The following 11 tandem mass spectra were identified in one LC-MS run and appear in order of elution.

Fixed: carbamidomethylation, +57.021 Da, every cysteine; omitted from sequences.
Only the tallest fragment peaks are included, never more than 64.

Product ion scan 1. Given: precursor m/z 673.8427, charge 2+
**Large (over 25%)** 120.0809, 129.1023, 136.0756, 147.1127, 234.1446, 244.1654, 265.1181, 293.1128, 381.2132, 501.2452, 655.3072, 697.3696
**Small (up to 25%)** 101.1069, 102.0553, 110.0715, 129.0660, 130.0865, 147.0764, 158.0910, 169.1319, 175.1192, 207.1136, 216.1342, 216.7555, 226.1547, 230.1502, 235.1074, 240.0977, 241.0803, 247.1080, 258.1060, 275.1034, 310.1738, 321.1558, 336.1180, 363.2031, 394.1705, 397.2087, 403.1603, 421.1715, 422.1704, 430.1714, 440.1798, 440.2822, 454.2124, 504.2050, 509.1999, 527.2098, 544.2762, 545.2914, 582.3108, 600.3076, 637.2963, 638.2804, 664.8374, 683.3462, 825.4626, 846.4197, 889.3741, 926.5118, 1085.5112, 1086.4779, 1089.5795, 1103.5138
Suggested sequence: EQYTKPCPVPK
How sure: 99%
Other contenders: none
Precursor mass error: +0.6 ppm
Fragment matches:
y1 +K: 147.1127
y2 +P: 244.1654
y4 +PV: 440.2822
y6 +PC: 697.3696
y7 +K: 825.4626
y8 +T: 926.5118
y9 +Y: 1089.5795
y9++: 545.2914
b2 +EQ: 258.1060
b3 +Y: 421.1715
b9: 1103.5138
y1-H2O: 129.1023
y1-NH3: 130.0865
y2-H2O: 226.1547
b2-H2O: 240.0977
b2-NH3: 241.0803
b3-H2O: 403.1603
b4-H2O: 504.2050
b9-H2O: 1085.5112
a1: 102.0553
parent-H2O++: 664.8374
PCPV internal: 454.2124
immonium K: 101.1069
immonium Y: 136.0756

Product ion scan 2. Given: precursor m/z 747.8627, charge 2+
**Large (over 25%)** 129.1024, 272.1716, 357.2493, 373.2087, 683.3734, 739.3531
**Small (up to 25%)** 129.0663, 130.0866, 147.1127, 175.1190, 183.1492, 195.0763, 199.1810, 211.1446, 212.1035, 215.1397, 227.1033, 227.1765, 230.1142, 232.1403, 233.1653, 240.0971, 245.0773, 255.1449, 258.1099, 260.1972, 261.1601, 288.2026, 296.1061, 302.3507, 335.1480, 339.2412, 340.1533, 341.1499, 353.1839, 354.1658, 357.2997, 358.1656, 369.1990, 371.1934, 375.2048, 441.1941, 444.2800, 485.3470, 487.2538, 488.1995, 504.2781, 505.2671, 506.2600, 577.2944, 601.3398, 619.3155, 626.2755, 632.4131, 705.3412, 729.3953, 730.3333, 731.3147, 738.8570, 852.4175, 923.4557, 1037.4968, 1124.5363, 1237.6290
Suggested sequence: QEISNAFQAHHGR
How sure: 99%
Other contenders: none
Precursor mass error: -1.0 ppm
Fragment matches:
y1 +R: 175.1190
y2 +G: 232.1403
y3 +H: 369.1990
y4 +H: 506.2600
y5 +A: 577.2944
y6 +Q: 705.3412
y6++: 353.1839
y7 +F: 852.4175
y8 +A: 923.4557
y9 +N: 1037.4968
y10 +S: 1124.5363
y11 +I: 1237.6290
y11++: 619.3155
b2 +QE: 258.1099
b3 +I: 371.1934
b2-H2O: 240.0971
b3-NH3: 354.1658
b4-NH3: 441.1941
b6-NH3: 626.2755
a2: 230.1142
parent-H2O++: 738.8570
parent-NH3++: 739.3531

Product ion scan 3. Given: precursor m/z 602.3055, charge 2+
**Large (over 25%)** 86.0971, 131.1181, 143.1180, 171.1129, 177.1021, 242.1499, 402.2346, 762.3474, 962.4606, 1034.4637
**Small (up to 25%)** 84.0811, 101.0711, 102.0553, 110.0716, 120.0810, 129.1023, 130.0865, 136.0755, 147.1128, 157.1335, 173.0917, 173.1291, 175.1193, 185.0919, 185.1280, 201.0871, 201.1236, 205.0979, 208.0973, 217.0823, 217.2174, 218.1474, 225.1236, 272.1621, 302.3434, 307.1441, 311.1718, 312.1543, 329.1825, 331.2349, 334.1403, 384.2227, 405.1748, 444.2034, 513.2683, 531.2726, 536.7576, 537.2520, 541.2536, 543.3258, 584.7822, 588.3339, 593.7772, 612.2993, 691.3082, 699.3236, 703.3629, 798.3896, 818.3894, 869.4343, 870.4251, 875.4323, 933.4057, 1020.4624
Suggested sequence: IQSIACEPGTK
How sure: 99%
Other contenders: none
Precursor mass error: -0.1 ppm
Fragment matches:
y1 +K: 147.1128
y4 +PGT: 402.2346
y5 +E: 531.2726
y6 +C: 691.3082
y7 +A: 762.3474
y8 +I: 875.4323
y9 +S: 962.4606
b2 +IQ: 242.1499
b3 +S: 329.1825
y1-H2O: 129.1023
y1-NH3: 130.0865
y4-H2O: 384.2227
y5-H2O: 513.2683
y10-H2O++: 536.7576
y10-NH3++: 537.2520
b2-NH3: 225.1236
b3-H2O: 311.1718
b3-NH3: 312.1543
IA-CO internal: 157.1335
SI-CO internal: 173.1291
IA internal: 185.1280
SI internal: 201.1236
immonium K-NH3: 84.0811
immonium L/I: 86.0971
immonium Q: 101.0711
immonium E: 102.0553
Another precursor seems to contribute: AVTDDDGAELAK, charge 2, m/z 602.79; its peaks: b2 171.1129, b3 272.1621, y3 331.2349, y6 588.3339, y7 703.3629, y8 818.3894, y10 1034.4637

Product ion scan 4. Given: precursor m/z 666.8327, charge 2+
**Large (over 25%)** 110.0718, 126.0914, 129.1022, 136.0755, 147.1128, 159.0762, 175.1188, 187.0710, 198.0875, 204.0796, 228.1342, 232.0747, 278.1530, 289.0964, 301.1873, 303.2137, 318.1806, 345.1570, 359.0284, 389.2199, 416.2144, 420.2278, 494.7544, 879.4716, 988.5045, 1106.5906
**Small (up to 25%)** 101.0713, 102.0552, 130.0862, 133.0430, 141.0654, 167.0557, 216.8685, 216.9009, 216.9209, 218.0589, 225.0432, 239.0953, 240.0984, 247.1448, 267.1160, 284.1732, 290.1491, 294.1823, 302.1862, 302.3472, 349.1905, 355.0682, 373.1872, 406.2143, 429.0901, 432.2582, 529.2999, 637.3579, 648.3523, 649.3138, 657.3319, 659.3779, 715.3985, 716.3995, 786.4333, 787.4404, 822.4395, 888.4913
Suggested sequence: CALPTDSAVDKR
How sure: 90%
Other contenders: none
Precursor mass error: +0.4 ppm
Fragment matches:
y1 +R: 175.1188
y2 +K: 303.2137
y9: 988.5045
y9++: 494.7544
b2 +CA: 232.0747
b3 +L: 345.1570
a1: 133.0430
a2: 204.0796
Another precursor seems to contribute: GEEQTASVIDGPK, charge 2, m/z 665.83; its peaks: y1 147.1128, b2 187.0710, y3 301.1873, y4 416.2144, y5 529.2999, y7 715.3985, y8 786.4333

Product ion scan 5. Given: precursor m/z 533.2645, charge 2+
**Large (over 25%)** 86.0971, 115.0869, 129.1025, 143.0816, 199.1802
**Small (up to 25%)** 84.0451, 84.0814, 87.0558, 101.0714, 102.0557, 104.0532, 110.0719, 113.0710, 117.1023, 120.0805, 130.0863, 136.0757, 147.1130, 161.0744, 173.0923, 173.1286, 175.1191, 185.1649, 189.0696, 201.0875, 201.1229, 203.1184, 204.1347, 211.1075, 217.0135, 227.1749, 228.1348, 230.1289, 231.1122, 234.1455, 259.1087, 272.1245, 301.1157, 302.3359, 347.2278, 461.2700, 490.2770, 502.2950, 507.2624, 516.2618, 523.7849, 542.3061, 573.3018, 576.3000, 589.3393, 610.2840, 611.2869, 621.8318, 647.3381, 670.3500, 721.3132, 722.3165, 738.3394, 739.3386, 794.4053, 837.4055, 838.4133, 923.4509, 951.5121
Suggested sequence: AAEFADNISK
How sure: 99%
Other contenders: none
Precursor mass error: +0.6 ppm
Fragment matches:
y1 +K: 147.1130
y2 +S: 234.1455
y3 +I: 347.2278
y4 +N: 461.2700
y5 +D: 576.3000
y6 +A: 647.3381
y7 +F: 794.4053
y8 +E: 923.4509
b2 +AA: 143.0816
b3 +E: 272.1245
y1-H2O: 129.1025
y1-NH3: 130.0863
a2: 115.0869
ADN internal: 301.1157
immonium E-H2O: 84.0451
immonium K-NH3: 84.0814
immonium L/I: 86.0971
immonium N: 87.0558
immonium E: 102.0557
immonium F: 120.0805

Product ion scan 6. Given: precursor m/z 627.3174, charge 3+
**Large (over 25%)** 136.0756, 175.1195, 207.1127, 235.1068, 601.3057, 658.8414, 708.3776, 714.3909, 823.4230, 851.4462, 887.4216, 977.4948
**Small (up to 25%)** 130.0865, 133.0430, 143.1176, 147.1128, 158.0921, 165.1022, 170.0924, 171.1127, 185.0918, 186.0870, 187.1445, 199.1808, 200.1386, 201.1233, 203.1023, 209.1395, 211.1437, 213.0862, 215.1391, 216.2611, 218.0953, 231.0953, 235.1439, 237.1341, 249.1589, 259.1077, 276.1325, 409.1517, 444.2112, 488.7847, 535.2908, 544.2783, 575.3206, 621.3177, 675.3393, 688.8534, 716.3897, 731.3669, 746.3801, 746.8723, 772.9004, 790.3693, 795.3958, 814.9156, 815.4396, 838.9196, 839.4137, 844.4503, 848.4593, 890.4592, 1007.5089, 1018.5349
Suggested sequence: SFTEVLNTHHLGPSGQR
How sure: 99%
Other contenders: none
Precursor mass error: -1.7 ppm
Fragment matches:
y1 +R: 175.1195
y5: 544.2783
y6 +G: 601.3057
y7 +L: 714.3909
y8 +H: 851.4462
y12++: 658.8414
y13++ +V: 708.3776
y14++ +E: 772.9004
y15++ +T: 823.4230
b2 +SF: 235.1068
y1-NH3: 158.0921
y15-NH3++: 814.9156
a2: 207.1127
parent-H2O+++: 621.3177

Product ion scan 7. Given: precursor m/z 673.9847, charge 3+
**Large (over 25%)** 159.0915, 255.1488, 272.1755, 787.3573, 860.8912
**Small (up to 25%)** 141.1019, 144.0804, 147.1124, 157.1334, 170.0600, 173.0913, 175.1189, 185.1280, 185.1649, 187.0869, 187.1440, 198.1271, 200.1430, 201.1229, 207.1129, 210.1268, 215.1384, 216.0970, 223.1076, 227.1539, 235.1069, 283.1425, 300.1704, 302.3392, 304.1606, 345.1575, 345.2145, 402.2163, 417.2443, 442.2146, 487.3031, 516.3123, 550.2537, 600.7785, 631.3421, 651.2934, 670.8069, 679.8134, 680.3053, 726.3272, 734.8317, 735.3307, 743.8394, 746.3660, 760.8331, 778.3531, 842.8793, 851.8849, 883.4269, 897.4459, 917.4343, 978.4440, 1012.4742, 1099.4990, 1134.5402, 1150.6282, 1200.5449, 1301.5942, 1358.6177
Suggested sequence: WIFSQGTTSEHDDVIER
How sure: 99%
Other contenders: none
Precursor mass error: -0.6 ppm
Fragment matches:
y1 +R: 175.1189
y2 +E: 304.1606
y3 +I: 417.2443
y4 +V: 516.3123
y5 +D: 631.3421
y6 +D: 746.3660
y7 +H: 883.4269
y7++: 442.2146
y8 +E: 1012.4742
y9 +S: 1099.4990
y9++: 550.2537
y10 +T: 1200.5449
y10++: 600.7785
y11 +T: 1301.5942
y12 +G: 1358.6177
y12++: 679.8134
y13++ +Q: 743.8394
y14++ +S: 787.3573
y15++ +F: 860.8912
y16++ +I: 917.4343
b2 +WI: 300.1704
y12-H2O++: 670.8069
y13-H2O++: 734.8317
y13-NH3++: 735.3307
y14-H2O++: 778.3531
y15-H2O++: 851.8849
a2: 272.1755
FS-CO internal: 207.1129
SQ internal: 216.0970
FS internal: 235.1069
immonium W: 159.0915

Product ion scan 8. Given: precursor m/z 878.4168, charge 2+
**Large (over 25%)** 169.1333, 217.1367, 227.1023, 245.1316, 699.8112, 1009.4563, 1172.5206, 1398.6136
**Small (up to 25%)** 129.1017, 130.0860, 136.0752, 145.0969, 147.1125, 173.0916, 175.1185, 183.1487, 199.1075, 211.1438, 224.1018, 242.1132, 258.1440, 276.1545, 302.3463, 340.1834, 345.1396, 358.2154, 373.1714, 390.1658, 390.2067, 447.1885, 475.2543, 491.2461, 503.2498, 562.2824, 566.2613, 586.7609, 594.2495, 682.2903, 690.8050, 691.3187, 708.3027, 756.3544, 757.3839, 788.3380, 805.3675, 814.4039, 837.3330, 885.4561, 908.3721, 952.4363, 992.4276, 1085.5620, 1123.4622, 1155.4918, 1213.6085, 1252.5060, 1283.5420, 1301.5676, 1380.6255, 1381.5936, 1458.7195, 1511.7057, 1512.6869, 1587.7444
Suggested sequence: IMLPEYGFNEATNEK
How sure: 99%
Other contenders: none
Precursor mass error: +0.3 ppm
Fragment matches:
y1 +K: 147.1125
y2 +E: 276.1545
y4 +TN: 491.2461
y5 +A: 562.2824
y6 +E: 691.3187
y7 +N: 805.3675
y8 +F: 952.4363
y9 +G: 1009.4563
y10 +Y: 1172.5206
y10++: 586.7609
y11 +E: 1301.5676
y12 +P: 1398.6136
y12++: 699.8112
y13 +L: 1511.7057
y13++: 756.3544
b2 +IM: 245.1316
b3 +L: 358.2154
y1-H2O: 129.1017
y1-NH3: 130.0860
y2-H2O: 258.1440
y3-NH3: 373.1714
y7-NH3: 788.3380
y9-NH3: 992.4276
y10-NH3: 1155.4918
y11-H2O: 1283.5420
y12-NH3: 1381.5936
y12-H2O++: 690.8050
a2: 217.1367
AT-CO internal: 145.0969
AT internal: 173.0916
LP-CO internal: 183.1487
PE-CO internal: 199.1075
LP internal: 211.1438
PE internal: 227.1023
LPE internal: 340.1834
TNE internal: 345.1396
PEY internal: 390.1658
PEYG internal: 447.1885
LPEY internal: 503.2498
PEYGFN internal: 708.3027
immonium Y: 136.0752

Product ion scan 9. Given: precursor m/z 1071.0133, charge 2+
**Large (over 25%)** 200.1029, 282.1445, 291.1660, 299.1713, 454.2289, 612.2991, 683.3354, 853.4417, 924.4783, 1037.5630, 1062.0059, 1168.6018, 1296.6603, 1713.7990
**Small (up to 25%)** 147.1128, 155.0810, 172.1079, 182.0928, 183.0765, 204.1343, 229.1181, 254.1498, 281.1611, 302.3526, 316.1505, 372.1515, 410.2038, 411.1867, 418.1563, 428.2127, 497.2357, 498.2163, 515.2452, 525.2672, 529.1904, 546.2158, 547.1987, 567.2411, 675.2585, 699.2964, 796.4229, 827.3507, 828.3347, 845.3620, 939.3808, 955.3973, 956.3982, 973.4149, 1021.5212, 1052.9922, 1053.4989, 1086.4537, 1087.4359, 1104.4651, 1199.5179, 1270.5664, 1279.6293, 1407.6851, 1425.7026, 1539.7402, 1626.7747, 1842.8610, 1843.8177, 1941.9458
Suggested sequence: QAVESSNEQMIAGLASAYSGK
How sure: 99%
Other contenders: none
Precursor mass error: +0.7 ppm
Fragment matches:
y1 +K: 147.1128
y2 +G: 204.1343
y3 +S: 291.1660
y4 +Y: 454.2289
y5 +A: 525.2672
y6 +S: 612.2991
y7 +A: 683.3354
y8 +L: 796.4229
y9 +G: 853.4417
y10 +A: 924.4783
y11 +I: 1037.5630
y12 +M: 1168.6018
y13 +Q: 1296.6603
y14 +E: 1425.7026
y15 +N: 1539.7402
y16 +S: 1626.7747
y17 +S: 1713.7990
y18 +E: 1842.8610
b2 +QA: 200.1029
b3 +V: 299.1713
b4 +E: 428.2127
b5 +S: 515.2452
b8 +SNE: 845.3620
b9 +Q: 973.4149
b10 +M: 1104.4651
y13-NH3: 1279.6293
y14-H2O: 1407.6851
b2-H2O: 182.0928
b2-NH3: 183.0765
b3-H2O: 281.1611
b3-NH3: 282.1445
b4-H2O: 410.2038
b4-NH3: 411.1867
b5-H2O: 497.2357
b5-NH3: 498.2163
b7-NH3: 699.2964
b8-H2O: 827.3507
b8-NH3: 828.3347
b9-NH3: 956.3982
b10-H2O: 1086.4537
b10-NH3: 1087.4359
b12-H2O: 1270.5664
a2: 172.1079
parent-H2O++: 1062.0059
VE internal: 229.1181
VES internal: 316.1505
NEQ internal: 372.1515
ESSN internal: 418.1563

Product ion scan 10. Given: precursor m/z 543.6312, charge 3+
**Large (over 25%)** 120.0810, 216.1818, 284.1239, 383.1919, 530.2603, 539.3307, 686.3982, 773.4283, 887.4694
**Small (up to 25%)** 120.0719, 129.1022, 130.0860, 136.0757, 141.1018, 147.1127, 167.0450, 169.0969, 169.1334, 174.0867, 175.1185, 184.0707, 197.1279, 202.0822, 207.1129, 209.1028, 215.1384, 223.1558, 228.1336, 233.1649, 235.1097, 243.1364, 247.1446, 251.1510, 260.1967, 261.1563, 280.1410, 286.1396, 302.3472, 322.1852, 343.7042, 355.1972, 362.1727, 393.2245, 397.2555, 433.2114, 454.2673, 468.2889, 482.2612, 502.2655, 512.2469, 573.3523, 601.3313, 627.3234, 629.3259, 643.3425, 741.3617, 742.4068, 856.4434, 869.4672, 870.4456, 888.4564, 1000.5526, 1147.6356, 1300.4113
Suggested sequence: VPADVFINSFAAHLK
How sure: 99%
Other contenders: none
Precursor mass error: -0.3 ppm
Fragment matches:
y1 +K: 147.1127
y2 +L: 260.1967
y3 +H: 397.2555
y4 +A: 468.2889
y5 +A: 539.3307
y6 +F: 686.3982
y6++: 343.7042
y7 +S: 773.4283
y8 +N: 887.4694
y9 +I: 1000.5526
y10 +F: 1147.6356
b2 +VP: 197.1279
b4 +AD: 383.1919
b5 +V: 482.2612
b6 +F: 629.3259
b7 +I: 742.4068
b8 +N: 856.4434
y1-H2O: 129.1022
y1-NH3: 130.0860
y8-H2O: 869.4672
y8-NH3: 870.4456
a2: 169.1334
a4: 355.1972
a5: 454.2673
a6: 601.3313
PA-CO internal: 141.1018
PA internal: 169.0969
NS-CO internal: 174.0867
NS-H2O internal: 184.0707
NS internal: 202.0822
SF-CO internal: 207.1129
AH internal: 209.1028
HL-CO internal: 223.1558
IN internal: 228.1336
SF internal: 235.1097
VF internal: 247.1446
HL internal: 251.1510
AAH internal: 280.1410
PAD internal: 284.1239
ADV internal: 286.1396
AHL internal: 322.1852
DVF internal: 362.1727
AAHL internal: 393.2245
PADVF internal: 530.2603
PADVFI internal: 643.3425
immonium F: 120.0810

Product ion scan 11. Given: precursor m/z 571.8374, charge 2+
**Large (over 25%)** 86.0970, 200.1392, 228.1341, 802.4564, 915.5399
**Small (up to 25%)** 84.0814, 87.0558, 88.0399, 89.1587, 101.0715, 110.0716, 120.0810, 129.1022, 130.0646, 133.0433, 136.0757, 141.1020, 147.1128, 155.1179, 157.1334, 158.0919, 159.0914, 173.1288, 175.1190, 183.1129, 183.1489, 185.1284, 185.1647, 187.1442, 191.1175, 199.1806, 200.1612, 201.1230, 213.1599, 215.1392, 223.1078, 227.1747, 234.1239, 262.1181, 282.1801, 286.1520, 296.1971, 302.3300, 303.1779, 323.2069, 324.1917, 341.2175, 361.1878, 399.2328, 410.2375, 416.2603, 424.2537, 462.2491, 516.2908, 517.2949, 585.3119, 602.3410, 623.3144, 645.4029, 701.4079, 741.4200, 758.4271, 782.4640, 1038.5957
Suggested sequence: NLITVWLQR
How sure: 99%
Other contenders: none
Precursor mass error: -0.5 ppm
Fragment matches:
y1 +R: 175.1190
y2 +Q: 303.1779
y3 +L: 416.2603
y4 +W: 602.3410
y5 +V: 701.4079
y6 +T: 802.4564
y7 +I: 915.5399
b2 +NL: 228.1341
b3 +I: 341.2175
y1-NH3: 158.0919
y2-NH3: 286.1520
y3-NH3: 399.2328
y4-NH3: 585.3119
b3-H2O: 323.2069
b3-NH3: 324.1917
b4-H2O: 424.2537
a1: 87.0558
a2: 200.1392
TV-CO internal: 173.1288
TV-H2O internal: 183.1129
IT-CO internal: 187.1442
LI-CO internal: 199.1806
TV internal: 201.1230
IT internal: 215.1392
LI internal: 227.1747
immonium L/I: 86.0970
immonium Q: 101.0715
immonium W: 159.0914

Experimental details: Organism: Giardia duodenalis assemblage B. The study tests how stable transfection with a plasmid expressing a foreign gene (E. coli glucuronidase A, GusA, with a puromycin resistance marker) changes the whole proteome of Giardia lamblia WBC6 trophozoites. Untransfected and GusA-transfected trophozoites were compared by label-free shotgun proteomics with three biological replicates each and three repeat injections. enzyme=trypsin. Measured on Q Exactive HF (HCD).